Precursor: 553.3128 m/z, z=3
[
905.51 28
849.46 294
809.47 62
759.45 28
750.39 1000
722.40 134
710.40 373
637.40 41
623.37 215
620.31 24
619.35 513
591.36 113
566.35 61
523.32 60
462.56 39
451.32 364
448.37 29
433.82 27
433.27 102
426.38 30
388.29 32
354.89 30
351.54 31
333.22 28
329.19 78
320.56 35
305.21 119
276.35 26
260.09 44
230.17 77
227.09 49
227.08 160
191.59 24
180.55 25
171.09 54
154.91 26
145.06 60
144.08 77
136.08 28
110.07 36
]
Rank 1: (tmtpro)-AGWMVVSGDK(tmtpro)
ID confidence: 99%
Mods: a TMTpro tag on the N-terminus and a TMTpro tag on K10 | Formula: C62[13C]14H122N14[15N]4O20S | Theoretical neutral mass: 1656.9155 Da | Mass error: +0.7 ppm | Explained intensity: 75% | Stretches of unproven order: A1-G2
Fragment matches: y1+ 451.32; y2+ 566.35; y3+ 623.37; y4+ 710.40; y5+ 809.47; b2+ 433.27; b3+ 619.35; b4+ 750.39; b5+ 849.46; a3+ 591.36; a4+ 722.40; int. SG 145.06; int. SGD 260.09; tag ion 305.21

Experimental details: The peptides come from proteins digested with trypsin. Analysis was carried out on Orbitrap Exploris 480. Where isotope peaks gave a fragment's charge, it was converted to its singly charged m/z.